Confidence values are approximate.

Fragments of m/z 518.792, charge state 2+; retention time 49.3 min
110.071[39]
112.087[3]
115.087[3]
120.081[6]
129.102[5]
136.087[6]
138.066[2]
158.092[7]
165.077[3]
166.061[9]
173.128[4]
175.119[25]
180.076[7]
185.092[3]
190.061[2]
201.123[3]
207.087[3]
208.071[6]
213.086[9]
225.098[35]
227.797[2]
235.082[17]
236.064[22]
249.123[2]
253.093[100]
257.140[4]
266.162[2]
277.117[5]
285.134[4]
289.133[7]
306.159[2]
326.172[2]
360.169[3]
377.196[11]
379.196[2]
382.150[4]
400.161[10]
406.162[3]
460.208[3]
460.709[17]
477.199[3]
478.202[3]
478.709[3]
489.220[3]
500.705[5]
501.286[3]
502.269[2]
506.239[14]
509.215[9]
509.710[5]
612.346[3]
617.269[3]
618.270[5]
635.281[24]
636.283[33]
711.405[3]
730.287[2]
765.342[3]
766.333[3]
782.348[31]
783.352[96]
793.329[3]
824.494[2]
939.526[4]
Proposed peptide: PDIVAEHKK
How sure: tentative
Measured neutral mass: 1035.569 Da
Assigned peaks: 110.071 [immonium H] | 213.086 [b2] | 129.102 [y1-H2O] | 939.526 [y8] | 711.405 [y6] | 185.092 [a2] | 612.346 [y5] | 824.494 [y7] | 326.172 [b3]

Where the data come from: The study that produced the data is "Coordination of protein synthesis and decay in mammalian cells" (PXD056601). Sampled organism(s): Mus musculus. FASP digestion (TCEP reduction, iodoacetamide alkylation, trypsin/LysC), C18 StageTip desalting; nanoLC on 50 cm C18 column, 150 min gradient, Orbitrap Exploris 480, data-dependent HCD acquisition, label-free quantification. Digested with trypsin. These are HCD spectra acquired on Orbitrap Exploris 480.